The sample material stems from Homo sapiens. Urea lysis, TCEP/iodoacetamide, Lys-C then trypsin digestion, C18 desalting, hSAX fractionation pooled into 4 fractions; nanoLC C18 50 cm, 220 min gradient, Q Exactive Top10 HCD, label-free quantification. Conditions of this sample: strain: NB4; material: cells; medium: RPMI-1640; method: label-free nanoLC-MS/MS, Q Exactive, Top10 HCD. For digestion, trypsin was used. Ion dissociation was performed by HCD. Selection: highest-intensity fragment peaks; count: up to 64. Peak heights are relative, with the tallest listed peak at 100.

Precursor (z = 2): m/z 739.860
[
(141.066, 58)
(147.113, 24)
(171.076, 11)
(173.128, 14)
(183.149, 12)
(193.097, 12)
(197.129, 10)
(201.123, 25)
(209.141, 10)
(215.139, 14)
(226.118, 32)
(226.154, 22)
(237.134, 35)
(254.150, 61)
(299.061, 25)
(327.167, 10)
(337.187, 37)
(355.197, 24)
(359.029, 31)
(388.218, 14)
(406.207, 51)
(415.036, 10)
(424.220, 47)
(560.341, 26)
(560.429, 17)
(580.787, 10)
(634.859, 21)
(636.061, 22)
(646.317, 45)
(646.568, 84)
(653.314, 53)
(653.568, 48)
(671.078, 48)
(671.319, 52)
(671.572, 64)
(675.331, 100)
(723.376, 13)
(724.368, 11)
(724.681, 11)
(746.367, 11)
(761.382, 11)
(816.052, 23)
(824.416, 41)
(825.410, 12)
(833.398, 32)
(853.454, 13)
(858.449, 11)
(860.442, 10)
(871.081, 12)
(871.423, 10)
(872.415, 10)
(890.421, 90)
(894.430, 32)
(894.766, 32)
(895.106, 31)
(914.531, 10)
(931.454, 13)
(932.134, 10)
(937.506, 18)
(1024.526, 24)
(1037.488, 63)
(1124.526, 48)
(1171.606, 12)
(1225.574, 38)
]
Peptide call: [Carbamyl]-PLTSFGSAPSSEGAK 99%
Chemical formula: C63H99N17O24
Species: Homo sapiens
Order not fixed by the main ion series: P9-A14
Peak annotations: 147.113 = y1 | 675.331 = y7 | 746.367 = y8 | 833.398 = y9 | 890.421 = y10 | 1037.488 = y11 | 1124.526 = y12 | 1225.574 = y13 | 141.066 = b1 | 254.150 = b2 | 355.197 = b3 | 646.317 = b6 | 201.123 = y2-NH3 | 872.415 = y10-H2O | 337.187 = b3-H2O | 424.220 = b4-H2O | 226.154 = a2 | 197.129 = int LT-H2O | 215.139 = int LT